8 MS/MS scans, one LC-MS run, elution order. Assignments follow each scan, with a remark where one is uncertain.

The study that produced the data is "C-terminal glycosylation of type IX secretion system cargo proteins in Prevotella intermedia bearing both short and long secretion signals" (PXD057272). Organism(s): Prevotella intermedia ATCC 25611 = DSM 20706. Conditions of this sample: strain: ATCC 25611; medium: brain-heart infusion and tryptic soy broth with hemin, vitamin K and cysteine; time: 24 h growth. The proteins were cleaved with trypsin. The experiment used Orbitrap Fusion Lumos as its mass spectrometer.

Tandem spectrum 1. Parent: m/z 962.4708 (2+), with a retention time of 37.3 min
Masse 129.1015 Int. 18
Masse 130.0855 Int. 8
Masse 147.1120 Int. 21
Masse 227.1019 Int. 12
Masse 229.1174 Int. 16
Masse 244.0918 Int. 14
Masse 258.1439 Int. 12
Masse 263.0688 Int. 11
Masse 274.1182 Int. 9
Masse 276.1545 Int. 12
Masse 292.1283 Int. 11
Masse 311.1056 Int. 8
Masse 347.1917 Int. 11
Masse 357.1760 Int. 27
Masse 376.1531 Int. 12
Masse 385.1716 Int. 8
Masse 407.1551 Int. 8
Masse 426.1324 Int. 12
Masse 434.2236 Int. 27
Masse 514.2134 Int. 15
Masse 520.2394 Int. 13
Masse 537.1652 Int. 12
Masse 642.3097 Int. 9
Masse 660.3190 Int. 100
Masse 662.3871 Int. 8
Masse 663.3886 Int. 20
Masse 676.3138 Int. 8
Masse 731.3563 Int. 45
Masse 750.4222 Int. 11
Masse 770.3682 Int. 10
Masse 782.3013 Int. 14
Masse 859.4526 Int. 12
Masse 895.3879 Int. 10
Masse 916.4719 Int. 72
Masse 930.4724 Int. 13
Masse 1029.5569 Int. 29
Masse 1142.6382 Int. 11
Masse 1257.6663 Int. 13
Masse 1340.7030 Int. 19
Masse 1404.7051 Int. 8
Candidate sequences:
- LDQFM(diox)DLIGKAPESAEK | probable
Chemical formula: C83H134N20O30S; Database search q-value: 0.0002; Precursor neutral mass: 1922.927 Da; Order not shown by the fragments: L1-D2, F4-M5, P12-E13
Peak labels: 129.1015 y1-18; 130.0855 y1-17; 147.1120 y1; 227.1019 internal PE; 229.1174 b2; 244.0918 internal DQ; 258.1439 y2-18; 276.1545 y2; 311.1056 internal FM(diox); 347.1917 y3; 357.1760 b3; 385.1716 internal APES; 426.1324 internal FM(diox)D; 434.2236 y4; 514.2134 internal PESAE; 642.3097 y6-18; 660.3190 y6; 731.3563 y7; 782.3013 b6; 859.4526 y8; 895.3879 b7; 916.4719 y9; 1029.5569 y10; 1142.6382 y11; 1257.6663 y12

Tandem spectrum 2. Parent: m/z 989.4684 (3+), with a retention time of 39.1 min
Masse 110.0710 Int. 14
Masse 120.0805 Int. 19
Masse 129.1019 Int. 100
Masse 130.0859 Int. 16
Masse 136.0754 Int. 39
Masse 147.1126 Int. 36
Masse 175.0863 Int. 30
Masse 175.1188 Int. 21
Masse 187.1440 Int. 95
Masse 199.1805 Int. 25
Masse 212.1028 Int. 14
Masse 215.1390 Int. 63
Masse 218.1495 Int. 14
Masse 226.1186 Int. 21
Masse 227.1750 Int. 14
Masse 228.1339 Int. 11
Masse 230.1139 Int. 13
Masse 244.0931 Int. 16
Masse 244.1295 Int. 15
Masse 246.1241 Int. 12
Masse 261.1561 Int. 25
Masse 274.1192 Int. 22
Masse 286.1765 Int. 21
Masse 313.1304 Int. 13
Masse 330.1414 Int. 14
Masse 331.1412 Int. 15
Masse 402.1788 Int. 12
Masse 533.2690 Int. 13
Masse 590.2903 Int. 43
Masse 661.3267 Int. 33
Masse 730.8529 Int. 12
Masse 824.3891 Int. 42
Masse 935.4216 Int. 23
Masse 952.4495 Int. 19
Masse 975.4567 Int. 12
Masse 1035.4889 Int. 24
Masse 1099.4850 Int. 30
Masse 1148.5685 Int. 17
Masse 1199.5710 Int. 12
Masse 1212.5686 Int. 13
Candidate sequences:
- TLAW(ox)QTKDGEAKDFFLM(ox)QYAGSNANK | likely
Precursor neutral mass: 2965.383 Da
Peak labels: 120.0805 immonium F; 129.1019 y1-18; 130.0859 y1-17; 136.0754 immonium Y; 147.1126 y1; 187.1440 a2; 212.1028 internal QT-18; 215.1390 b2; 230.1139 internal QT; 244.1295 y2-17; 246.1241 internal AW(ox)-28; 261.1561 y2; 274.1192 internal AW(ox); 286.1765 b3; 330.1414 internal AGSN; 331.1412 internal W(ox)Q; 402.1788 internal AW(ox)Q; 533.2690 y5; 590.2903 y6; 661.3267 y7; 730.8529 b13^2; 824.3891 y8; 935.4216 y9-17; 952.4495 y9; 975.4567 y17^2; 1035.4889 y10-64; 1099.4850 y10; 1148.5685 y11-64; 1199.5710 b11-18; 1212.5686 y11

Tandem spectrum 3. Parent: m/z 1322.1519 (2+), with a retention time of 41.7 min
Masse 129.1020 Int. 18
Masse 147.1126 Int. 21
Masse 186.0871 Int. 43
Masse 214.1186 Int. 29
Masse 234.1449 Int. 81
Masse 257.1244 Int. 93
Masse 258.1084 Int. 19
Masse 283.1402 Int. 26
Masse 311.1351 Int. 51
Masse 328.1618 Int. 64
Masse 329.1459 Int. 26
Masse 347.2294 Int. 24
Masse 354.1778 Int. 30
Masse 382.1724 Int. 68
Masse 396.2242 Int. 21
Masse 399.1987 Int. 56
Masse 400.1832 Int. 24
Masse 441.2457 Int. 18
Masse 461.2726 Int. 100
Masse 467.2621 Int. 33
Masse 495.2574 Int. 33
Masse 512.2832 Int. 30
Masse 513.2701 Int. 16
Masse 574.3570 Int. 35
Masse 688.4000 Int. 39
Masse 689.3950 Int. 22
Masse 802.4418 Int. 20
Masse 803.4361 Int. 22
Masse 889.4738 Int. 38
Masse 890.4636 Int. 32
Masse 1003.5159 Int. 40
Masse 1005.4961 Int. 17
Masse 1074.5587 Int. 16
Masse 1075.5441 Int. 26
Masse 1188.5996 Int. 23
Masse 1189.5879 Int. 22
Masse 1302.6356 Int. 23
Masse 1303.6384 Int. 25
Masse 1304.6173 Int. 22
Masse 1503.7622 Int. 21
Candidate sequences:
- ANAAALQGSLDQSLN(deam)NANSNNINISK | possible
- ANAAALQGSLDQSLNN(deam)ANSNNINISK | unlikely
- ANAAALQ(deam)GSLDQSLNNANSNNINISK | unlikely
- ANAAALQGSLDQ(deam)SLNNANSNNINISK | unlikely
Localization is not certain.
Precursor neutral mass: 2642.289 Da
Peak labels, assuming the first: 129.1020 y1-18; 147.1126 y1; 186.0871 b2; 214.1186 internal AAA; 234.1449 y2; 257.1244 b3; 311.1351 b4-17; 328.1618 b4; 347.2294 y3; 382.1724 b5-17; 399.1987 b5; 461.2726 y4; 495.2574 b6-17; 512.2832 b6; 574.3570 y5; 688.4000 y6; 802.4418 y7; 889.4738 y8; 1003.5159 y9; 1074.5587 y10; 1188.5996 y11

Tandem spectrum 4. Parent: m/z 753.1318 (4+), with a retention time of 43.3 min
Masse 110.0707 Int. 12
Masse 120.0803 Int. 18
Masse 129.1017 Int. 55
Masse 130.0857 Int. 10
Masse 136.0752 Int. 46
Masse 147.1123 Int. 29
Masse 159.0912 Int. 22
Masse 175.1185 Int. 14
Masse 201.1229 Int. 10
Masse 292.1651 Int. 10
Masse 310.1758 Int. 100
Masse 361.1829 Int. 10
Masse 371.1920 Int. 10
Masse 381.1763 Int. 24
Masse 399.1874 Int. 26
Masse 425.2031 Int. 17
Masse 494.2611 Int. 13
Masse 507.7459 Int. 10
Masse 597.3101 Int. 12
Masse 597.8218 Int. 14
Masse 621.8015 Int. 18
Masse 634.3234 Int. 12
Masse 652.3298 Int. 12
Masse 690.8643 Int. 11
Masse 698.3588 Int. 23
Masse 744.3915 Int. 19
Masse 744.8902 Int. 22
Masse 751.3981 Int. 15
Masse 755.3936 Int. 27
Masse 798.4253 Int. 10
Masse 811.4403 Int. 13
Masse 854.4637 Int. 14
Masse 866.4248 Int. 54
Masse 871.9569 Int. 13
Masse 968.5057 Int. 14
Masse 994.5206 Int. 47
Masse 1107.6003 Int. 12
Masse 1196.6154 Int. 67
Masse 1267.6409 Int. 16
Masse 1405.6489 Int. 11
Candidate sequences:
- KQVKDENGDIDISWINNDLITHVADR picked at isotope +1 | probable
Chemical formula: C129H206N38O45; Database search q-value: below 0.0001; Precursor neutral mass: 3008.498 Da (M+1 peak); Order not shown by the fragments: K1-D9, I10-D11, I12-W14, N16-L19, H22-V23, A24-D25
Peak labels: 110.0707 immonium H; 120.0803 b2-18^2; 159.0912 immonium W; 175.1185 y1; 361.1829 y3; 507.7459 b9^2; 597.3101 y5; 621.8015 b11^2; 634.3234 y11^2; 690.8643 y12^2; 698.3588 y6; 811.4403 y7; 1267.6409 y11

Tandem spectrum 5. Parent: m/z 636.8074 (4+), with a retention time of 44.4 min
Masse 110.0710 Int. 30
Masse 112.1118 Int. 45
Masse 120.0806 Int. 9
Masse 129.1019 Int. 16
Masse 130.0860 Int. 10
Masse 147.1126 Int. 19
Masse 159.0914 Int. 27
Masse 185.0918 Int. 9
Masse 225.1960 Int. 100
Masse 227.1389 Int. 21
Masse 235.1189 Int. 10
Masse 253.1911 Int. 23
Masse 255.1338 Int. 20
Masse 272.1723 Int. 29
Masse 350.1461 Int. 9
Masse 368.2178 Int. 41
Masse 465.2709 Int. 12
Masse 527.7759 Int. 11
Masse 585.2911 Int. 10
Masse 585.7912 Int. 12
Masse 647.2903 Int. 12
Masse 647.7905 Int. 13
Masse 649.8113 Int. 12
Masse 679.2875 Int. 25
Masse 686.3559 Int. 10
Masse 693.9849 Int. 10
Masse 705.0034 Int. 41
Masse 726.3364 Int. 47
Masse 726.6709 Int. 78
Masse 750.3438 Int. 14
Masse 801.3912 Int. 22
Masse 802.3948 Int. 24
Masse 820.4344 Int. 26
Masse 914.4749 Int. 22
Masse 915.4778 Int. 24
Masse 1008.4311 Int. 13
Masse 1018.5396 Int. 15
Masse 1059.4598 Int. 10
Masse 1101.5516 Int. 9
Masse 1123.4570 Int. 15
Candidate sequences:
- (+26)-LLDPPLHEFVPHDEEGQEAM(ox)AK | possible
Precursor neutral mass: 2543.200 Da
Peak labels: 110.0710 immonium H; 112.1118 a1; 120.0806 immonium F; 129.1019 y1-18; 130.0860 y1-17; 147.1126 y1; 225.1960 a2; 235.1189 internal PH; 253.1911 b2; 350.1461 internal PHD; 368.2178 b3; 465.2709 b4; 647.2903 y12-64^2; 647.7905 y12-64^2 iso1; 679.2875 y12^2; 693.9849 y18^3; 726.3364 y19^3; 726.6709 y19^3 iso1; 750.3438 y7; 1008.4311 y9; 1059.4598 y10-64; 1123.4570 y10

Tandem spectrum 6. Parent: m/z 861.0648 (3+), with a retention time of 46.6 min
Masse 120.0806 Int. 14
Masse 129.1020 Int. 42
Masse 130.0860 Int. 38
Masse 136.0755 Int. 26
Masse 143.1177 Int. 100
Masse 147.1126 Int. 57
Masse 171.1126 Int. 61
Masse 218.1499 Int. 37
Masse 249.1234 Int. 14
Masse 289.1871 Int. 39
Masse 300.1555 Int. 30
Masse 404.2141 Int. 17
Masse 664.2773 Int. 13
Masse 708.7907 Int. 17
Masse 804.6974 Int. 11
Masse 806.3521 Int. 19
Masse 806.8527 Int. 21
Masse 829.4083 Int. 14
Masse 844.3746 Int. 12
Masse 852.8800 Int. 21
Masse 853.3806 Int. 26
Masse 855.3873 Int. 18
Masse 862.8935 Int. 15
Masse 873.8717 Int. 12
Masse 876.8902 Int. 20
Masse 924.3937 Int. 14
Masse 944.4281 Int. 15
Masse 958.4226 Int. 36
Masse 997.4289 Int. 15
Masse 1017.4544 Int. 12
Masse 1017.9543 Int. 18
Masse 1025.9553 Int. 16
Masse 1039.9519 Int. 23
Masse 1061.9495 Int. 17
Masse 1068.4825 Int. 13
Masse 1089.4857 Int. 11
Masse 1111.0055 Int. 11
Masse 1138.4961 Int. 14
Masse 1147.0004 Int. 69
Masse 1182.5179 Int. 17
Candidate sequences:
- GIEFTTVEPNSNPNTLYYVDAAK with a calcium ion in place of two protons (+37.947 Da) (unlocalised) | possible
Precursor neutral mass: 2580.173 Da
Peak labels: 120.0806 immonium F; 129.1020 y1-18; 130.0860 y1-17; 136.0755 immonium Y; 143.1177 a2; 147.1126 y1; 171.1126 b2; 218.1499 y2; 249.1234 internal FT; 289.1871 y3; 300.1555 b3; 404.2141 y4; 829.4083 y7; 855.3873 precursor-17^3; 958.4226 y17-17^2; 1017.4544 y18^2; 1017.9543 y18^2 iso1

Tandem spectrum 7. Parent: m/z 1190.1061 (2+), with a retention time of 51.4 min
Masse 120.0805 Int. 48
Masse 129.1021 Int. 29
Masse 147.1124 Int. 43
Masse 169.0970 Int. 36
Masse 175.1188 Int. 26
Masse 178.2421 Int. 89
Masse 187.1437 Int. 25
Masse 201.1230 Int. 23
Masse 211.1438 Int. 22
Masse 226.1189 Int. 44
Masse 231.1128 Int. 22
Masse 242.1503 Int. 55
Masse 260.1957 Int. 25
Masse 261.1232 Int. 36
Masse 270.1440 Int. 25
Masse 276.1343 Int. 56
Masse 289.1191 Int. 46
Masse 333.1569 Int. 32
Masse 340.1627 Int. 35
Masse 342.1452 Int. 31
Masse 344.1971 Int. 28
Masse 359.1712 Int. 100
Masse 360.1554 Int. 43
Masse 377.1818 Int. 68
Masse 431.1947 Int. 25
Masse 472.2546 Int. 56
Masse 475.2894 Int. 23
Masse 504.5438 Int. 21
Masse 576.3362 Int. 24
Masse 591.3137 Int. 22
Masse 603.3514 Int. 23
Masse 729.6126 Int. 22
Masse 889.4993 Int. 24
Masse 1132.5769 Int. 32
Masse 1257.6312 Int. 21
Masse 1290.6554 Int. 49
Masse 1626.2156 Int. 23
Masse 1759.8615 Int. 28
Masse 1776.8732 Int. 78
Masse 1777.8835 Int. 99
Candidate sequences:
- QFTLLPQNFSAENGE(me)LTNTLK | probable
Chemical formula: C106H167N27O35; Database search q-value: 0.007; Precursor neutral mass: 2378.198 Da; Order not shown by the fragments: Q1-F2, P6-F9, S10-A11, E12-N13, G14-L16, N18-T19
Peak labels: 120.0805 immonium F; 129.1021 y1-18; 147.1124 y1; 211.1438 internal LP; 226.1189 internal PQ; 260.1957 y2; 276.1343 b2; 340.1627 internal PQN; 359.1712 b3-18; 360.1554 b3-17; 377.1818 b3; 472.2546 b4-18; 475.2894 y4; 576.3362 y5; 603.3514 b5; 889.4993 y8; 1132.5769 y10; 1290.6554 y12; 1759.8615 y16-17; 1776.8732 y16; 1777.8835 y16 iso1

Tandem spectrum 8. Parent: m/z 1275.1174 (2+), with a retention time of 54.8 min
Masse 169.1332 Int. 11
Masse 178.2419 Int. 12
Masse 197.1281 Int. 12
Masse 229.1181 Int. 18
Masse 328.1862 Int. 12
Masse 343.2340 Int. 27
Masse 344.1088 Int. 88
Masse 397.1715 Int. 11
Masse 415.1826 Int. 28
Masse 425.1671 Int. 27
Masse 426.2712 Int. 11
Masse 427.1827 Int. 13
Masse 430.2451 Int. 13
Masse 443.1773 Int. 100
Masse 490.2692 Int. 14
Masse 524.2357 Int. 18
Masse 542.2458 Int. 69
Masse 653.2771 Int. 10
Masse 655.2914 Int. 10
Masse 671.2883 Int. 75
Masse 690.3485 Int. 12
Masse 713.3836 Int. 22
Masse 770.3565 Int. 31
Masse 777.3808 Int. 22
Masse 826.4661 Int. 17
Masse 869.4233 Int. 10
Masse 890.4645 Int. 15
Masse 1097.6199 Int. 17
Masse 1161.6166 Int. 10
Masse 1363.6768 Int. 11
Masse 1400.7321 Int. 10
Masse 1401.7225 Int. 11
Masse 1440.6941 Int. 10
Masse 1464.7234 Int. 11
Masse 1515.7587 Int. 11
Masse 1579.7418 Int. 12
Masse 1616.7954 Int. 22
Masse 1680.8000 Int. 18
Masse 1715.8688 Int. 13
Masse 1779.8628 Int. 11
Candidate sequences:
- (ac)-EGDVVEVVTDTSDGTILSAEM(ox)PVK | probable
Chemical formula: C107H177N25O44S; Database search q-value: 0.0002; Precursor neutral mass: 2548.220 Da; Order not shown by the fragments: E1-D3, S12-D13, G14-I16, A19-E20, P22-K24
Peak labels: 169.1332 internal PV-28; 197.1281 internal PV; 229.1181 internal VE; 328.1862 internal VVE; 343.2340 y3; 344.1088 b3; 415.1826 a4; 425.1671 b4-18; 426.2712 y4-64; 443.1773 b4; 490.2692 y4; 524.2357 b5-18; 542.2458 b5; 653.2771 b6-18; 671.2883 b6; 690.3485 y6; 713.3836 y7-64; 770.3565 b7; 777.3808 y7; 826.4661 y8-64; 869.4233 b8; 890.4645 y8; 1097.6199 y11-64; 1161.6166 y11; 1363.6768 y13; 1400.7321 y14-64; 1464.7234 y14; 1515.7587 y15-64; 1579.7418 y15; 1616.7954 y16-64; 1680.8000 y16; 1715.8688 y17-64; 1779.8628 y17